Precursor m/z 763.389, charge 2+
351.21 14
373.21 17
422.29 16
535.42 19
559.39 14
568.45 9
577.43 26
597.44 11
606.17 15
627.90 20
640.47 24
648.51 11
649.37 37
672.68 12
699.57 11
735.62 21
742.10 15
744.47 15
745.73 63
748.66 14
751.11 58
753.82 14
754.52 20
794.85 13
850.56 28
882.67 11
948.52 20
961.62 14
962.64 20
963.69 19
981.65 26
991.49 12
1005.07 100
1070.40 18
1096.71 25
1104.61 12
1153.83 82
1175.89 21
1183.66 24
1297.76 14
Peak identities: 351.21 = y3 +SLK(+4.03) | 422.29 = y4 +A | 535.42 = y5 +L | 648.51 = y6 +I | 735.62 = y7 +S | 850.56 = y8 +D | 981.65 = y9 +M | 1096.71 = y10 +D | 1183.66 = y11 +S | 1297.76 = y12 +N | 649.37 = y12²⁺ | 991.49 = b9 | 1104.61 = b10 +L | 754.52 = precursor-H2O²⁺
Hits: {"DLNSDMDSILASLK(+4.03)": "99%"}
Monoisotopic mass: 1524.7643 Da
Species: Homo sapiens
Precursor neutral mass: 1524.763 Da
Stretches of unproven order: D1-L2, S12-K14

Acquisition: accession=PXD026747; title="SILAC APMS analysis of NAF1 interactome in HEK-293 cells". The origin of the sample is Homo sapiens. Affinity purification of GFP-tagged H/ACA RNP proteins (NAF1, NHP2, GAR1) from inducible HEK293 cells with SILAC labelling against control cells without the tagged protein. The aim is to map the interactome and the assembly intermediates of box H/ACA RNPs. Sample details: strain: Flp-In T-REx 293; material: cells; time: 3 h induction. Digest: trypsin. The instrument in this experiment was LTQ Orbitrap Elite. Low-resolution MS/MS; allow 0.5 m/z on fragment masses.